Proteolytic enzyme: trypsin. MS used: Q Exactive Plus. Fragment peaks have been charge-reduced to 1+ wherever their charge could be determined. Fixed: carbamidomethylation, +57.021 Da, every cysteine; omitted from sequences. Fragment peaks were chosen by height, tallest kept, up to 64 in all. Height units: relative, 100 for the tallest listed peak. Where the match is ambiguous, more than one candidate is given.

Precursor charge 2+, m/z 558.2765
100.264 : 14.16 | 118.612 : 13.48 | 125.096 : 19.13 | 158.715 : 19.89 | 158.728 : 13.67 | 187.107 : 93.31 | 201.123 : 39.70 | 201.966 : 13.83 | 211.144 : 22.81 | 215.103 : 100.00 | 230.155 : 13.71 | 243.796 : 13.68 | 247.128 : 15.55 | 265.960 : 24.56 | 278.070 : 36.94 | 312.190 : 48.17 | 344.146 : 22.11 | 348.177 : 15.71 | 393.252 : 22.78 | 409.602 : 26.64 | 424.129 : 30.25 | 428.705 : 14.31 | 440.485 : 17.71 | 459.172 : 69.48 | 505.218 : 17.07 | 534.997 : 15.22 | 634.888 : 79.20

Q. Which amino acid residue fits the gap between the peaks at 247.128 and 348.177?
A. Gap of 101.049 observed, consistent with residue mass 101.048 for threonine (T).

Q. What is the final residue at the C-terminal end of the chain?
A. E, that is, glutamate.

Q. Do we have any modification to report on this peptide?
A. No modifications to list.

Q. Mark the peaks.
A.
ion	m/z
a2	187.107
b2	215.103
y2	247.128
int. PIT	312.190
b3	344.146
y3	348.177
b4	459.172

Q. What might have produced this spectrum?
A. DVEDVPITVE, very high

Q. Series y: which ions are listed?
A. y2 and y3.

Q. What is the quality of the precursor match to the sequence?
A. The m/z should be 558.2770 in theory, so the error is -0.8 ppm.